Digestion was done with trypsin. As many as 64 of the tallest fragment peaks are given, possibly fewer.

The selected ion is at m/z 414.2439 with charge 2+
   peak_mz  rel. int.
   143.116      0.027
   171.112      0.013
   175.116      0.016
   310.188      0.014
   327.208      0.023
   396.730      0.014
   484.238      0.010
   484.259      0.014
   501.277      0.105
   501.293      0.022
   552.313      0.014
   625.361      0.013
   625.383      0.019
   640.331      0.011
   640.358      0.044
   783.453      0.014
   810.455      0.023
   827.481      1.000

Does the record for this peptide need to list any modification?
No, none to report.

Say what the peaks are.
- 143.116: a2
- 171.112: b2
- 175.116: y1
- 310.188: b3-NH3
- 327.208: b3
- 484.259: y4-NH3
- 501.277: y4
- 640.358: y5-NH3
- 827.481: p

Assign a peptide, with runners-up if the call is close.
1. GIRPQTR (confidence 0.95)